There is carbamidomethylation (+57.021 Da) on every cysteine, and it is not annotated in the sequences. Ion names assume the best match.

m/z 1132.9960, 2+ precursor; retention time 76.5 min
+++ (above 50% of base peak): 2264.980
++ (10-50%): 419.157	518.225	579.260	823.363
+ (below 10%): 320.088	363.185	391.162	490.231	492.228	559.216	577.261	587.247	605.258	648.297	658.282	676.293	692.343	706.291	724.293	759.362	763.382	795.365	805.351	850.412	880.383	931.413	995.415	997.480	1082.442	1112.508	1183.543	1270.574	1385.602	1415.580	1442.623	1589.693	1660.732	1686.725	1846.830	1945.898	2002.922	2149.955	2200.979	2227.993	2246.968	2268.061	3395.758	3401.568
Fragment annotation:
m/z 320.088: b3+
m/z 363.185: y3+
m/z 391.162: a4+
m/z 419.157: b4+
m/z 490.231: a5+
m/z 492.228: y4+
m/z 518.225: b5+
m/z 577.261: a6+
m/z 579.260: y5+
m/z 587.247: b6-H2O+
m/z 605.258: b6+
m/z 648.297: a7+
m/z 658.282: b7-H2O+
m/z 676.293: b7+
m/z 692.343: y6+
m/z 759.362: b8-CH4SO+
m/z 763.382: y7+
m/z 795.365: a8+
m/z 805.351: b8-H2O+
m/z 823.363: b8+
m/z 850.412: y8+
m/z 880.383: b9+
m/z 931.413: b10-CH4SO+
m/z 995.415: b10+
m/z 997.480: y9+
m/z 1082.442: b11+
m/z 1112.508: y10+
m/z 1183.543: y11+
m/z 1270.574: y12+
m/z 1385.602: y13+
m/z 1415.580: b14+
m/z 1442.623: y14+
m/z 1589.693: y15+
m/z 1660.732: y16+
m/z 1686.725: b17+
m/z 1846.830: y18+
m/z 1945.898: y19+
m/z 2002.922: y20+
m/z 2149.955: y21+
m/z 2264.980: precursor+
Best match: DM(ox)GVVSAFGDSADFSAISEDTK, probability 99%
PTMs: oxidation on M2
Monoisotopic mass: 2263.9791 Da
Matched intensity: 91%
Backbone bonds with an ion: 19 of 21
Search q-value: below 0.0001
From protein: Alpha-1-antiproteinase-like protein (antiprot1, A0A8C7PFG9)
Position in protein: 349-370
Order not fixed by the main ion series: D20-K22

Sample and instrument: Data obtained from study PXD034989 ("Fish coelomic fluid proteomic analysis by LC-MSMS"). enzyme=trypsin. These spectra were measured on timsTOF Pro.